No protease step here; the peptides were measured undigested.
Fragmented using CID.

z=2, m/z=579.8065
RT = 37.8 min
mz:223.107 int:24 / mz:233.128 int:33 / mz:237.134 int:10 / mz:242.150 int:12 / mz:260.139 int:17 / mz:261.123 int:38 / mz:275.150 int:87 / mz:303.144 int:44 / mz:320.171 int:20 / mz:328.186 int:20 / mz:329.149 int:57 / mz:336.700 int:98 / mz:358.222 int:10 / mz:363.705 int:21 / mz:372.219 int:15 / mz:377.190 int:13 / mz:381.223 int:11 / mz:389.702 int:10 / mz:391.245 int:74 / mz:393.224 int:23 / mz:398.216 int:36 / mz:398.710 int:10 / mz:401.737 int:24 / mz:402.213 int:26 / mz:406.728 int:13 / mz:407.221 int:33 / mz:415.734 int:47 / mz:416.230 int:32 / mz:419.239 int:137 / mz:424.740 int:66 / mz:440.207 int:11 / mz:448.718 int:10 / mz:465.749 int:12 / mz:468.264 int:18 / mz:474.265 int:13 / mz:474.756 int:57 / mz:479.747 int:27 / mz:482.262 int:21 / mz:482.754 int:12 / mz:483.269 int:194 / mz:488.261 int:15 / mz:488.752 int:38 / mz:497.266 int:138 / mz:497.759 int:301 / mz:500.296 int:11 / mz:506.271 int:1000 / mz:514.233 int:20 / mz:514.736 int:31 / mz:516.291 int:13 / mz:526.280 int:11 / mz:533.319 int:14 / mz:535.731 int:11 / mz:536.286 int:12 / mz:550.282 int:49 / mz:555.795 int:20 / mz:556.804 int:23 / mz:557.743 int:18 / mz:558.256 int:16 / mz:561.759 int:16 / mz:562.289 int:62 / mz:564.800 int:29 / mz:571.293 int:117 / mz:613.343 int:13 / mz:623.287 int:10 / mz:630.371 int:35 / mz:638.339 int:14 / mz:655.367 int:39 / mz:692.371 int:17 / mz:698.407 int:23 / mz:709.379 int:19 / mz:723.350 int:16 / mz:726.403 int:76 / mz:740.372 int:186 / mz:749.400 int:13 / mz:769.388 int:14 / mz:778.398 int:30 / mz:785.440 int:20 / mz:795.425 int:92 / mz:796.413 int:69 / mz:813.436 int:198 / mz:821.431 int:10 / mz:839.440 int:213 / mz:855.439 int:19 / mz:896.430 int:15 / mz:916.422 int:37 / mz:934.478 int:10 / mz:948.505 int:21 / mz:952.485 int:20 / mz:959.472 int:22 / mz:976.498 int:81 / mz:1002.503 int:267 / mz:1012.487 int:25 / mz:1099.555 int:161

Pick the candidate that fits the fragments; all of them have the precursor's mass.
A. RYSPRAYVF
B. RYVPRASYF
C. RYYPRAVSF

Answer: B, RYVPRASYF. b and y ions matched: 6 for A, 11 for B and 4 for C.

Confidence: 0.99
Fragment matches: 303.144 = b_2-17; 320.171 = b_2; 328.186 = b_5-17^2; 329.149 = y_2; 336.700 = b_5^2; 363.705 = b_6-17^2; 372.219 = b_6^2; 391.245 = a_3; 402.213 = b_3-17; 406.728 = b_7-18^2; 407.221 = b_7-17^2; 415.734 = b_7^2; 419.239 = b_3; 488.261 = b_8-18^2; 488.752 = b_8-17^2; 497.266 = b_8^2; 516.291 = b_4; 571.293 = precursor-17^2; 655.367 = b_5-17; 723.350 = y_6-17; 726.403 = b_6-17; 740.372 = y_6; 813.436 = b_7-17; 821.431 = y_7-18; 839.440 = y_7; 976.498 = b_8-17; 1002.503 = y_8